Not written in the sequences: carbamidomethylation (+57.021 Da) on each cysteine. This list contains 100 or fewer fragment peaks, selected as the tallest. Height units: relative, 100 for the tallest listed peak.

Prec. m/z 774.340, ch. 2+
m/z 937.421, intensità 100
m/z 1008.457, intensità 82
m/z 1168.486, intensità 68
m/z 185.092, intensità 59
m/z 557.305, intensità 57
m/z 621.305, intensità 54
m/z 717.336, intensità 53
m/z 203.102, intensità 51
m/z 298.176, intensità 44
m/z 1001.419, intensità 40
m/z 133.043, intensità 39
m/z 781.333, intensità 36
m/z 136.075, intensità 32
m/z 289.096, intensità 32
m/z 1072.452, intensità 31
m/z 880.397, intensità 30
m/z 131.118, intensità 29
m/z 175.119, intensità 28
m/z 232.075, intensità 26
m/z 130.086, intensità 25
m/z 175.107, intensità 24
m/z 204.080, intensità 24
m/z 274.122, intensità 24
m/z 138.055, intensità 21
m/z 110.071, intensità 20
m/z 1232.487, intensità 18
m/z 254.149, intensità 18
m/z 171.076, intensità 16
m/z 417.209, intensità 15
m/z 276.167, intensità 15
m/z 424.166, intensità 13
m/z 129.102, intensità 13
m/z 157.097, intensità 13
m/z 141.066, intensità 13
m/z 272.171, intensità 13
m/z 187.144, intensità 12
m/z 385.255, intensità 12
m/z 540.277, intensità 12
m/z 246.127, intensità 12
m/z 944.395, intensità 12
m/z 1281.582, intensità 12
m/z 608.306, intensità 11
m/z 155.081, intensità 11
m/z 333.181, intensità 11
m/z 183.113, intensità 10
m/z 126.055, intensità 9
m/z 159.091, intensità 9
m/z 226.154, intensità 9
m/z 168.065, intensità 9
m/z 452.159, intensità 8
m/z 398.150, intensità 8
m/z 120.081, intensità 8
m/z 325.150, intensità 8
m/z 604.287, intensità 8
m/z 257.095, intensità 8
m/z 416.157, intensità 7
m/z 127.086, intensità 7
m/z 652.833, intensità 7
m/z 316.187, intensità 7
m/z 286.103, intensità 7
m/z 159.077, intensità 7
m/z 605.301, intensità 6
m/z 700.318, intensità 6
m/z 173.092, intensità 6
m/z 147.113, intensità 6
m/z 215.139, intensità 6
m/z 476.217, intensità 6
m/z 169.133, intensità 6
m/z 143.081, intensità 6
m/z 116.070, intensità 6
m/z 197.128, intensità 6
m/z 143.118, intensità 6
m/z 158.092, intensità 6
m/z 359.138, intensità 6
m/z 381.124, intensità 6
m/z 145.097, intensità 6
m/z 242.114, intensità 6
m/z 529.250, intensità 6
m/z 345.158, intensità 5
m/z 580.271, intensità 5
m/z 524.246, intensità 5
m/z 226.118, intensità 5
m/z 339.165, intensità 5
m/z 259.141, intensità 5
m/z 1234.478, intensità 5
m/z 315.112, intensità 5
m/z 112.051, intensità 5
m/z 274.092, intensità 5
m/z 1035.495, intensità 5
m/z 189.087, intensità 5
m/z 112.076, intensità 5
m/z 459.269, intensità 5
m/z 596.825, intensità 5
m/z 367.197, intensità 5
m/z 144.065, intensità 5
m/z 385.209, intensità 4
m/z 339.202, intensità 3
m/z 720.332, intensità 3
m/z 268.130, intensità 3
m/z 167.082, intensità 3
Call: TTICAGYCPTM(+15.99)TR
Estimated confidence: likely, 80%
Runners-up: TTICAGYCP(+15.99)TMTR [unlikely, 20%]
Localization is not certain.
Fragment annotation, taking the likeliest candidate: 175.12 is y1, 276.17 is y2, 524.25 is y4, 621.31 is y5, 781.33 is y6, 944.40 is y7, 1001.42 is y8, 1072.45 is y9, 1232.49 is y10, 203.10 is b2, 316.19 is b3, 476.22 is b4, 158.09 is y1-NH3, 259.14 is y2-NH3, 557.31 is y5-CH4SO, 717.34 is y6-CH4SO, 880.40 is y7-CH4SO, 937.42 is y8-CH4SO, 1008.46 is y9-CH4SO, 1168.49 is y10-CH4SO, 185.09 is b2-H2O, 298.18 is b3-H2O, 529.25 is b5-H2O, 175.11 is a2, 289.10 is internal-CAG, 345.16 is internal-ICA, 359.14 is internal-CPT, 381.12 is internal-GYC, 452.16 is internal-CAGY, 133.04 is imm C(cam), 136.08 is imm Y

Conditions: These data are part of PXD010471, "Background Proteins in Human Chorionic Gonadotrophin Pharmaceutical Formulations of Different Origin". The specimen is from Homo sapiens. Proteins were subjected to digestion with trypsin. How were the spectra acquired? On Q Exactive, using HCD.